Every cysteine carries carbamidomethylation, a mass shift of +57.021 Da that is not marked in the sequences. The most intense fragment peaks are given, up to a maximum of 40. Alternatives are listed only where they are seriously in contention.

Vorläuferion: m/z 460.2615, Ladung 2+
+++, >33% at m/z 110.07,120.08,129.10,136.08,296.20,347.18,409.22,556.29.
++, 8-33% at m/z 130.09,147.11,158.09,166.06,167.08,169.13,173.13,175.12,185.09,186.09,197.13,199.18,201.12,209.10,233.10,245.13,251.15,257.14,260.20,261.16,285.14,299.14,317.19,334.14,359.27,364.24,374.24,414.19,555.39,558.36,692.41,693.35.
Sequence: LLHFFSR
Chance of being right: 0.99
Runners-up: none found
Modified residues: none; Chemical formula: C45H66N12O9; Calculated mass: 918.5076 Da; Mass error: +1.0 ppm; Backbone bonds with an ion: 4 of 6; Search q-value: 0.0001; From protein: UDP-3-O-acylglucosamine N-acyltransferase (lpxD, Q8R6D9); Neutral mass: 918.508 Da; Order not fixed by the main ion series: F5-S6
Fragment annotation:
| m/z | ion |
|---|---|
| 175.12 | y(1) |
| 409.22 | y(3) |
| 556.29 | y(4) |
| 693.35 | y(5) |
| 347.18 | y(5)++ |
| 364.24 | b(3) |
| 158.09 | y(1)-NH3 |
| 245.13 | y(2)-NH3 |
| 199.18 | a(2) |
| 251.15 | internal-LH |
| 257.14 | internal-HF-CO |
| 285.14 | internal-HF |
| 110.07 | Imm-H |
| 120.08 | Imm-F |

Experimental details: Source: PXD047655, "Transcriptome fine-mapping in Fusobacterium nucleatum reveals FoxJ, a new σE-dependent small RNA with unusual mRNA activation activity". The sample was prepared from Fusobacterium nucleatum subsp. nucleatum ATCC 23726. Sample conditions: strain: ATCC 23726; material: cells; genome: NZ_CP028109.1. Enzyme used for proteolysis: trypsin. The instrument in this experiment was Orbitrap Fusion; ions were fragmented by HCD.